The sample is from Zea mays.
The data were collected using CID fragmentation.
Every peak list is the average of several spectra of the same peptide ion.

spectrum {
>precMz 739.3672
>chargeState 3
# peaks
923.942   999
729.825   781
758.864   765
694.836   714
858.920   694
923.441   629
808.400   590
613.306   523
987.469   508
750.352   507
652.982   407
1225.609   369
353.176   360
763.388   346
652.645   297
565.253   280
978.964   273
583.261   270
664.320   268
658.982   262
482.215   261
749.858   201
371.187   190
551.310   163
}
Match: ELQETVQYPVEHPDKFEK
Confidence: 99%
Molecular formula: C100H150N24O33; Matched intensity: 78%; Residues whose order the peaks leave open: E1-L2, P9-H12, P13-D14, K15-K18
Annotation:
353.176,b3-H2O
371.187,b3
482.215,b4-H2O
551.310,y4
583.261,b5-H2O
613.306,y10²⁺
694.836,y11²⁺
749.858,y12-H2O²⁺
750.352,y12-NH3²⁺
758.864,y12²⁺
763.388,y6
808.400,y13²⁺
858.920,y14²⁺
923.441,y15²⁺
923.942,y15²⁺ iso1
978.964,y16-NH3²⁺
987.469,y16²⁺
1225.609,y10